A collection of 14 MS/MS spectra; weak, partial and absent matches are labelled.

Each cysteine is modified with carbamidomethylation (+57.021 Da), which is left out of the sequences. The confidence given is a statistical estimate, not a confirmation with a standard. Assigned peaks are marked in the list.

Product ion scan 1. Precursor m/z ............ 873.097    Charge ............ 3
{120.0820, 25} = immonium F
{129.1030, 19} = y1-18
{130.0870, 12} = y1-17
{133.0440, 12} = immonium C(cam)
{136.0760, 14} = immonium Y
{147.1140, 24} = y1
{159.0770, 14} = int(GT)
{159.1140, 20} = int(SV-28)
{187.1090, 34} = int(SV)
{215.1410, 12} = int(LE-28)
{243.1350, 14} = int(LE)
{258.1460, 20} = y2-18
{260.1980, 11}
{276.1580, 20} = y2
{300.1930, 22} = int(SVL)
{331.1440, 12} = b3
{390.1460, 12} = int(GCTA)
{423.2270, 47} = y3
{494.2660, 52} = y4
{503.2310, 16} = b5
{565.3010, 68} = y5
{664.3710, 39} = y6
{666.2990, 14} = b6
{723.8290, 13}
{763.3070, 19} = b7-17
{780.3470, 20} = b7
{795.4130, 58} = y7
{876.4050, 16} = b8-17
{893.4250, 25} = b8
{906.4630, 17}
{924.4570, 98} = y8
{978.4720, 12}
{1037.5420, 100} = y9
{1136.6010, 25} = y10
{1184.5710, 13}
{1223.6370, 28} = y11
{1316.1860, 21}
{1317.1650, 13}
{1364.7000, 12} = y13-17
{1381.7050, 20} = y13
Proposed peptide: IGCTAYNLGTGQGTSVLEMVAAFEK
Assignment confidence: almost certain, 99%
Mods: only the fixed ones | Theoretical neutral mass: 2616.2564 Da | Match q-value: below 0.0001

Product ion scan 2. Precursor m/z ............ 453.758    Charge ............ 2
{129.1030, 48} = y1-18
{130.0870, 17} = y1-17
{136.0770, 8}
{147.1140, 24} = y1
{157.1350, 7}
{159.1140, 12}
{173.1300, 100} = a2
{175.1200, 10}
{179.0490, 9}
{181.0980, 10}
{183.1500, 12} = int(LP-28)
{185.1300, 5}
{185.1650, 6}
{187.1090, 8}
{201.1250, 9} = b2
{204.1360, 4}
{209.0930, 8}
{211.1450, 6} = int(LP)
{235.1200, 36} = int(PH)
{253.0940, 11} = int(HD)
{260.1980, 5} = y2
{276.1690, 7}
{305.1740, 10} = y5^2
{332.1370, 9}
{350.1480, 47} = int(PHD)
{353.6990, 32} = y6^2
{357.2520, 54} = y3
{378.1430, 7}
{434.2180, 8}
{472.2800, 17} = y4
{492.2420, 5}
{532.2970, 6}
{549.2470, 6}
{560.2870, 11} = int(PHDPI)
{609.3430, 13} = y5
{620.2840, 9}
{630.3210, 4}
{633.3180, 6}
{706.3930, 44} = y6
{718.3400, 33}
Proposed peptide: SLPHDPIK
Assignment confidence: almost certain, 99%
Mods: none | Theoretical neutral mass: 905.4971 Da | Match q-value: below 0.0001

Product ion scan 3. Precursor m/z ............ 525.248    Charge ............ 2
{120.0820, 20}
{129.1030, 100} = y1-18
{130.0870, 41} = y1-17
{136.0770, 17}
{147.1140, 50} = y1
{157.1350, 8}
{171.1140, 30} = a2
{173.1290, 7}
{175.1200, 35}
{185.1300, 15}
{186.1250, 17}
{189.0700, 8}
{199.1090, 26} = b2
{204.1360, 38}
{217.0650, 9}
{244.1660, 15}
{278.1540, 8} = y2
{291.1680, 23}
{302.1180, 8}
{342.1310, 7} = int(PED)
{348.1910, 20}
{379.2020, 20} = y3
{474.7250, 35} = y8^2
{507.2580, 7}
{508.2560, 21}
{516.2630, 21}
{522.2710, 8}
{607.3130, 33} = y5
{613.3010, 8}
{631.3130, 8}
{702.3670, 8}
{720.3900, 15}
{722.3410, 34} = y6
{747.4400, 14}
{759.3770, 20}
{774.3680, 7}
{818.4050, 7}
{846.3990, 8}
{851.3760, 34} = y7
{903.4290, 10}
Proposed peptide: TPEDLDTMK
Assignment confidence: almost certain, 99%
Mods: none | Theoretical neutral mass: 1048.4747 Da | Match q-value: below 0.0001

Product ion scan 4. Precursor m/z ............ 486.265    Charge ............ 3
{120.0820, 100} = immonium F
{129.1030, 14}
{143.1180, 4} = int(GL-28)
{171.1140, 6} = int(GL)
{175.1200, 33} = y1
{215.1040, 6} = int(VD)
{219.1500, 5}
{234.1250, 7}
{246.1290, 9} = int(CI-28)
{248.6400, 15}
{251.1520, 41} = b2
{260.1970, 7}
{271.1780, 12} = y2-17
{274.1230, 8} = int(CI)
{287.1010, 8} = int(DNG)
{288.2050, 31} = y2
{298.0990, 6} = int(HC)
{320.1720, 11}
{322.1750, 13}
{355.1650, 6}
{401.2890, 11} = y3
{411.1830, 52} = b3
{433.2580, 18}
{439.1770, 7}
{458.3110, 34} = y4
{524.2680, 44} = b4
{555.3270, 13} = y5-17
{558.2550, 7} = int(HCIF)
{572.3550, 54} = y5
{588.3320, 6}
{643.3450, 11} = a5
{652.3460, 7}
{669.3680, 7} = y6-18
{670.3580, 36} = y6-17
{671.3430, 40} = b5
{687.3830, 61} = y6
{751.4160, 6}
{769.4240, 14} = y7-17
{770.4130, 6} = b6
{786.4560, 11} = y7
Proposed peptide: LHCIFVDNGLLR
Assignment confidence: almost certain, 99%
Mods: only the fixed ones | Theoretical neutral mass: 1455.7657 Da | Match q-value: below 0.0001

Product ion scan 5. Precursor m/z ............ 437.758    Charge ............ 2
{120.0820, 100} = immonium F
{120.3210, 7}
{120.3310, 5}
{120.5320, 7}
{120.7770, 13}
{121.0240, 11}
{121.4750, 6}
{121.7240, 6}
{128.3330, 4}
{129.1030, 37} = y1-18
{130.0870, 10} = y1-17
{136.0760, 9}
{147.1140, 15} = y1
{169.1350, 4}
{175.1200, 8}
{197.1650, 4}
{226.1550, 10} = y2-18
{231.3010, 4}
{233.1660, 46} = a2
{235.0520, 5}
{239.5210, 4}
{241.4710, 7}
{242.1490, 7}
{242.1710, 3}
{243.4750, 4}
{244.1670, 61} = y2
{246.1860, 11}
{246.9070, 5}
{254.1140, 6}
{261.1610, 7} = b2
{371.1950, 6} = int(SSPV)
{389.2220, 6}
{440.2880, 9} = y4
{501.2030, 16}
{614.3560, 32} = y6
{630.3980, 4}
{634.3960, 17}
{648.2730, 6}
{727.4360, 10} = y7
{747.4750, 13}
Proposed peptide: FLSSPVPK
Assignment confidence: highly likely, 95%
Mods: none | Theoretical neutral mass: 873.4960 Da | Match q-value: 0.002

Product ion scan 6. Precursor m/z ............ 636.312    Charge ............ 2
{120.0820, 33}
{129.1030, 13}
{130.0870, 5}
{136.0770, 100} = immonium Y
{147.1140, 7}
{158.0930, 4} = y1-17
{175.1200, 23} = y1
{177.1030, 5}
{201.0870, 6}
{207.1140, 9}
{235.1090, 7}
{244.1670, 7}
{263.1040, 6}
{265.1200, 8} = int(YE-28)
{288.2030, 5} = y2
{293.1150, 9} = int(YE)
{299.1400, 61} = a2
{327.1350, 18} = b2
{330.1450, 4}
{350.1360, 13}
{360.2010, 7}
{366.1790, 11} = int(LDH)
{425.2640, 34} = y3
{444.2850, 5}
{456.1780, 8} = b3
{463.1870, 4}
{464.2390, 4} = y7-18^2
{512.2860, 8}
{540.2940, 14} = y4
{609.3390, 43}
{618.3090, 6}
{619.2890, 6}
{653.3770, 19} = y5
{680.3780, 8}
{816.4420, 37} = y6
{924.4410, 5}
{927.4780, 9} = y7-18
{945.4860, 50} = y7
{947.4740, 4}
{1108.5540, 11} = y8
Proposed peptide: YYEYLDHLR
Assignment confidence: almost certain, 99%
Mods: none | Theoretical neutral mass: 1270.5982 Da | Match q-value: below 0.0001

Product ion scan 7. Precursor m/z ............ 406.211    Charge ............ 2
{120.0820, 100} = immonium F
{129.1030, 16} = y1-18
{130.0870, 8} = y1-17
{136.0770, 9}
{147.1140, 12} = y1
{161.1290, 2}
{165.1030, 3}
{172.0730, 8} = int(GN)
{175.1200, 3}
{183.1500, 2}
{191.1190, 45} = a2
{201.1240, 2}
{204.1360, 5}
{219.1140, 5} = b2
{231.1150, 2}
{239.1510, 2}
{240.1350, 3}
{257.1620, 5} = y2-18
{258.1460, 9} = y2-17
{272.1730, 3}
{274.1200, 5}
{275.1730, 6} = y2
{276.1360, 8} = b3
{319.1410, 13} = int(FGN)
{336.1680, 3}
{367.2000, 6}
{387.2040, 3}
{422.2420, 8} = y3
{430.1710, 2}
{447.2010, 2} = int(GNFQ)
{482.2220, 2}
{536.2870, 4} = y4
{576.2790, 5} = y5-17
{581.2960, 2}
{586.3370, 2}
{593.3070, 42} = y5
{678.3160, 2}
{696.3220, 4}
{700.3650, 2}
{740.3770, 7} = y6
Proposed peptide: AFGNFQK
Assignment confidence: almost certain, 99%
Mods: none | Theoretical neutral mass: 810.4024 Da | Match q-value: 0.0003

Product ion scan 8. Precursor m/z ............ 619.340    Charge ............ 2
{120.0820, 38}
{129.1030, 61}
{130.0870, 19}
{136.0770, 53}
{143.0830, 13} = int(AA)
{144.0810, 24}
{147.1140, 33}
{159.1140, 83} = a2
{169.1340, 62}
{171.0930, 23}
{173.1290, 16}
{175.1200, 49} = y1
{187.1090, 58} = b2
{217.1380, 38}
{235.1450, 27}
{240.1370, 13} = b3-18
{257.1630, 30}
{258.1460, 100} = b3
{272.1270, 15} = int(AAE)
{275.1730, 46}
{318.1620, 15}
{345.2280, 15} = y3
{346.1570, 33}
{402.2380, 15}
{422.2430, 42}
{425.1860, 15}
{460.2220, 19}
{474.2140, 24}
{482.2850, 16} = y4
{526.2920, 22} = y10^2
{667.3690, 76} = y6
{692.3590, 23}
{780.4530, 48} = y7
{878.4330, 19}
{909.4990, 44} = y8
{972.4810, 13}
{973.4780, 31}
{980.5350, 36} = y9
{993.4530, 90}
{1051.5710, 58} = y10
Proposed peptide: SVAAELGQHGIR
Assignment confidence: almost certain, 99%
Mods: none | Theoretical neutral mass: 1236.6575 Da | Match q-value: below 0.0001

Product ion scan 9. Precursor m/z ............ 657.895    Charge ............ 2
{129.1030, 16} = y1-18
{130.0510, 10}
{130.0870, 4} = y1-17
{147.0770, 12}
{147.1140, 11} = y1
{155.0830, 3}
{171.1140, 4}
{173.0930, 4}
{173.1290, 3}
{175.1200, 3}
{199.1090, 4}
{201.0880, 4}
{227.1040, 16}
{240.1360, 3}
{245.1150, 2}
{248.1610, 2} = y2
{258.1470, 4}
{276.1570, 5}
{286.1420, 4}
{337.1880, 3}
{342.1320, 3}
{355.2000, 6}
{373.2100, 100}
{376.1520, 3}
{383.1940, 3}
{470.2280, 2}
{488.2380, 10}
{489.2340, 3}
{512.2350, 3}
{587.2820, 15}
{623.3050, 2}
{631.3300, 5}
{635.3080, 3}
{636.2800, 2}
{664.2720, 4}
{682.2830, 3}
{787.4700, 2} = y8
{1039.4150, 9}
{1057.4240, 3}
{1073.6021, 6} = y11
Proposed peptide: KISAQIAANVATK
Assignment confidence: highly likely, 90%
Mods: none | Theoretical neutral mass: 1313.7667 Da | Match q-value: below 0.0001

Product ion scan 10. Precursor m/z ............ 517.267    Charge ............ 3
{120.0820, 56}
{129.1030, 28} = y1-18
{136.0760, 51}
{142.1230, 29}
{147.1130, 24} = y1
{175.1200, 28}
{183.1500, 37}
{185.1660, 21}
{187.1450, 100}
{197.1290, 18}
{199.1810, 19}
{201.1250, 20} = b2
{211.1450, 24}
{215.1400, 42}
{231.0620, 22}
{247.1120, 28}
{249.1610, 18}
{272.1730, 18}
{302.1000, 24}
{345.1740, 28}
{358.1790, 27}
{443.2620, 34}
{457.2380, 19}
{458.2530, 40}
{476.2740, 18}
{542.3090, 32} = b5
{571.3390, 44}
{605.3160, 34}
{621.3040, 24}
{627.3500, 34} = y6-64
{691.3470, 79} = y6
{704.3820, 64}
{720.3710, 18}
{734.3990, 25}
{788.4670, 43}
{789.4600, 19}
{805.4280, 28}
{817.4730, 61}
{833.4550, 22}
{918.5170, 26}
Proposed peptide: ISMPIM[Oxidation]VAPTAM[Oxidation]QK
Assignment confidence: more likely than not, 75%
Runners-up: ISM[Oxidation]PIMVAPTAM[Oxidation]QK [less likely, 10%]
The fragments leave the site open.

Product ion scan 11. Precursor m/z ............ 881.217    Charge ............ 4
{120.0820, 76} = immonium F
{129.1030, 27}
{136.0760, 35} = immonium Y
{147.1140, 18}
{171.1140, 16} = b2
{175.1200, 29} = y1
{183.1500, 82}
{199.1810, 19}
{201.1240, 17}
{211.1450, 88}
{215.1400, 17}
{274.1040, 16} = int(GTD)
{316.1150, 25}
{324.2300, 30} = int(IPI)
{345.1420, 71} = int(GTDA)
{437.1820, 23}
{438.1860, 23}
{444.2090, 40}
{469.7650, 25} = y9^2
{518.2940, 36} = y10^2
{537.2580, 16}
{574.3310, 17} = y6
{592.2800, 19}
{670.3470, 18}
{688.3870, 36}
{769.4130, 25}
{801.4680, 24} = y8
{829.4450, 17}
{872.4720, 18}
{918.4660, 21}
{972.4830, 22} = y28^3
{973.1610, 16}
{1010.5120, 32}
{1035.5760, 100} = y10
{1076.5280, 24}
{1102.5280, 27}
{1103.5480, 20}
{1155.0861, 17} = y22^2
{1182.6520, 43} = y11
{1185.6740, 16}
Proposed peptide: LGIPIIYGTDAVHGNNNVYGATVFPHNIGLGATR
Assignment confidence: highly likely, 90%
Mods: none | Theoretical neutral mass: 3520.8215 Da | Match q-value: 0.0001

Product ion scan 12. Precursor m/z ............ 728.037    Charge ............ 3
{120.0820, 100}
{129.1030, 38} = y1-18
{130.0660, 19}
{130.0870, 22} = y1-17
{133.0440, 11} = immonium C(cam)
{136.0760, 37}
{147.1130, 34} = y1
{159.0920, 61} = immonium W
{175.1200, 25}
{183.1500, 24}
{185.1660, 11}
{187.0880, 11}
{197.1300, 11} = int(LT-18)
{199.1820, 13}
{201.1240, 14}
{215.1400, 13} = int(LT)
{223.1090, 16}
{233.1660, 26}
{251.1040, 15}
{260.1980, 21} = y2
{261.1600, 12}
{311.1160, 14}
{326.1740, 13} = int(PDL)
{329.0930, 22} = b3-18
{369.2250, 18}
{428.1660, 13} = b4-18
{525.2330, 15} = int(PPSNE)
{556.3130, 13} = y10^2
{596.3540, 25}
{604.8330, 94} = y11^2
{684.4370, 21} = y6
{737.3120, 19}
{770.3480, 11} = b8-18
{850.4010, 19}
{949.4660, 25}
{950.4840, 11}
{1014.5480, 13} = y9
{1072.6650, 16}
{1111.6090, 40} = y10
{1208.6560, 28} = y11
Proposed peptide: EGCVLTAGWPPSNEPDLVLK
Assignment confidence: highly likely, 90%
Mods: only the fixed ones | Theoretical neutral mass: 2181.0776 Da | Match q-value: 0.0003

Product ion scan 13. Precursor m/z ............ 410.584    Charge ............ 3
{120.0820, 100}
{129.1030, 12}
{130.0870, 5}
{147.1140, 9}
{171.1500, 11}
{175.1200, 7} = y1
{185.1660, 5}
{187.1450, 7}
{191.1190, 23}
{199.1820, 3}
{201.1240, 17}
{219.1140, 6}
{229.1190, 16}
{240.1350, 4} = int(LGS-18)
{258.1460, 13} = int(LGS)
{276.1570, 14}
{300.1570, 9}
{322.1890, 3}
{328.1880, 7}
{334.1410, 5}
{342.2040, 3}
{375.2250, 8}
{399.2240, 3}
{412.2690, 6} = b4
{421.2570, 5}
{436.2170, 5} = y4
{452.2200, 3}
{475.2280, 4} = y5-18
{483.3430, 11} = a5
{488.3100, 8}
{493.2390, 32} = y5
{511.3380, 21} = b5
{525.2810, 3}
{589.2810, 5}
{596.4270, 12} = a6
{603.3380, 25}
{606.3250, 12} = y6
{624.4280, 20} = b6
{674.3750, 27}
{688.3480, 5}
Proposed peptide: RVVGVLLGSSSR
Assignment confidence: almost certain, 99%
Mods: none | Theoretical neutral mass: 1228.7252 Da | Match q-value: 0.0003

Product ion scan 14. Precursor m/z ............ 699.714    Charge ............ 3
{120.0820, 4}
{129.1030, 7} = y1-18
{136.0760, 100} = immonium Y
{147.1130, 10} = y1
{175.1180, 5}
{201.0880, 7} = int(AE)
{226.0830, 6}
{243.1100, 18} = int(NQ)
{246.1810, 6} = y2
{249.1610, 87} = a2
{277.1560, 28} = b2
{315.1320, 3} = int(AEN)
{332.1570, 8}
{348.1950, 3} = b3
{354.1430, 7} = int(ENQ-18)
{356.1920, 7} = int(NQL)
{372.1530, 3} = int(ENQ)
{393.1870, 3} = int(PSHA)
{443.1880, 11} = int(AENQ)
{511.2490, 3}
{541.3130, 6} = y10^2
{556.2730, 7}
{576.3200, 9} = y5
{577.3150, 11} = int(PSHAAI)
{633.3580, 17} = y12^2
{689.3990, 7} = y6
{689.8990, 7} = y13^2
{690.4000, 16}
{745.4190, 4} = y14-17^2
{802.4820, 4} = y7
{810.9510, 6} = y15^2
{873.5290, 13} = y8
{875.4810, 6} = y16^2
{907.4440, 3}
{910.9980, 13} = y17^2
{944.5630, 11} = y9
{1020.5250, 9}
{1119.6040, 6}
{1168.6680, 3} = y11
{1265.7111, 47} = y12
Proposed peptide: YLAENQLPSHAAIICGLVK
Assignment confidence: almost certain, 99%
Mods: only the fixed ones | Theoretical neutral mass: 2096.1088 Da | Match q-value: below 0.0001

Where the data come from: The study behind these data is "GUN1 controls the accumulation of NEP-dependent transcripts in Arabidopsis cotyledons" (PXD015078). Sample from Arabidopsis thaliana. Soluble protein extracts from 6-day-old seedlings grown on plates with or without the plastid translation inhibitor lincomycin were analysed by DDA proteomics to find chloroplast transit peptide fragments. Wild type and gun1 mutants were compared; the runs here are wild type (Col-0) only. The proteins had been digested by trypsin. For these measurements the instrument was Q Exactive.